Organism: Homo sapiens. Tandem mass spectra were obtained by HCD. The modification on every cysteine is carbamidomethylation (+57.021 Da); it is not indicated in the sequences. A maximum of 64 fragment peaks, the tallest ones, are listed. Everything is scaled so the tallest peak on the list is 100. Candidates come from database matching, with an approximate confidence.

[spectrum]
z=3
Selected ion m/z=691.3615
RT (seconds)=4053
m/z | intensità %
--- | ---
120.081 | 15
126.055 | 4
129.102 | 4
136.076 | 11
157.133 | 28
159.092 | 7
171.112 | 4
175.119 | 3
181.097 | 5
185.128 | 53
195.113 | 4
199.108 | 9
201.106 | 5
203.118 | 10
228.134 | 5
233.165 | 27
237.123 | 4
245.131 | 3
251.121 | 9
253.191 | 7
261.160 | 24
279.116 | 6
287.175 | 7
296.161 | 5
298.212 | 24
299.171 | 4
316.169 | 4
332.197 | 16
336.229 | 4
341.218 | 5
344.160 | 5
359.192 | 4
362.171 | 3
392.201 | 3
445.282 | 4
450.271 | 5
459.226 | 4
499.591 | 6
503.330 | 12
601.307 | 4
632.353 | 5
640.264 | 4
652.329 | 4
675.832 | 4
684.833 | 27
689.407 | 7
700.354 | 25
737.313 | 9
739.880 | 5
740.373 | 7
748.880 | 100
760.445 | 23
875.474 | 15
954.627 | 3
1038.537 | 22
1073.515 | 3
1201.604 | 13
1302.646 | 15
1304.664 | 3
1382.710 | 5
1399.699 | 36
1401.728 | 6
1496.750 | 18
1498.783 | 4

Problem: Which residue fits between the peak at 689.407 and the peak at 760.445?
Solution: Gap 71.038: alanine (A), residue mass 71.037.

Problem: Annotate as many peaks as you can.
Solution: y4 (503.330), y5 +W (689.407), y6 +A (760.445), y7 +D (875.474), y8 +Y (1038.537), y9 +Y (1201.604), y9++ (601.307), y10 +T (1302.646), y11 +P (1399.699), y11++ (700.354), y12 +P (1496.750), y12++ (748.880), b2 +LA (185.128), b3 +L (298.212), b4 +F (445.282), y1-H2O (129.102), y12-H2O++ (739.880), y12-NH3++ (740.373), a2 (157.133), int PT-CO (171.112), int PT-H2O (181.097), int PP (195.113), int PT (199.108), int LF-CO (233.165), int FM-CO (251.121), int LF (261.160), int FM (279.116), int PPT (296.161), int ALF (332.197), int PTY-H2O (344.160), int PTY (362.171), int LFM (392.201), int PPTY (459.226), int PTYYD (640.264), int PPTYYD (737.313), imm F (120.081), imm Y (136.076), imm W (159.092)

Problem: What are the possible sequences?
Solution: LALFMPPTYYDAWSLRK
P(correct): 0.99

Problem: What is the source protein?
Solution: Annexin A7 (ANXA7, P20073), residues 252 to 268.

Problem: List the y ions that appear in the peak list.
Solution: y4, y5, y6, y7, y8, y9, y10, y11 and y12.

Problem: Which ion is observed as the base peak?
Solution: That peak, m/z 748.880, is y12++: the last 12 residues (PPTYYDAWSLRK), charge 2+.

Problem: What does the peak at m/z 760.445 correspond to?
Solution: Ion y6 is the peak at m/z 760.445: the last 6 residues (AWSLRK), charge 1+.